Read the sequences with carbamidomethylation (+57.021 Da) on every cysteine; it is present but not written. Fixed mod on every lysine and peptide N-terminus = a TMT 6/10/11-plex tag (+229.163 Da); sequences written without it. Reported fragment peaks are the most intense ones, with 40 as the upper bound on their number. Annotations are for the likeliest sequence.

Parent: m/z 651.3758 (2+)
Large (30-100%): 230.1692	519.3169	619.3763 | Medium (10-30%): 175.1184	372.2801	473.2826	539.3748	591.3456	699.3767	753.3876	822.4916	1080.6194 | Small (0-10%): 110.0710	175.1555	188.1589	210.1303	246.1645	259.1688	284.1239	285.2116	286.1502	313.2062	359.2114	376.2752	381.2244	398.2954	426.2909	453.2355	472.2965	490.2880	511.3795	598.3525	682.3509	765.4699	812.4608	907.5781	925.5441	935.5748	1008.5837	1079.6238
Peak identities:
175.12 → y1 +R
473.28 → y4 +GIQ
699.38 → y6 +PE
812.46 → y7 +L
925.54 → y8 +I
490.29 → b2 +M[+15.9949]I
286.15 → y2-NH3
682.35 → y6-NH3
426.29 → b2-CH4SO
539.37 → b3-CH4SO
765.47 → b5-CH4SO
822.49 → b6-CH4SO
935.57 → b7-CH4SO
619.38 → precursor-CH4SO(2+)
230.17 → whole tag
Peptide candidates:
1) M[+15.9949]ILPEGIQR (confident)
Precursor mass error: -0.4 ppm; Matched intensity: 56%; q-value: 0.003; Measured neutral mass: 1300.737 Da; Residues whose order the peaks leave open: P4-E5, G6-Q8

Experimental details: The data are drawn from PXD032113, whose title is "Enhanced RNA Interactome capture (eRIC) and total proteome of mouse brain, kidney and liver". The sample is from Mus musculus. Sample details: strain: C57BL/6J; genotype: wild type. Cleaved with trypsin. Spectra were acquired on Orbitrap Fusion Lumos.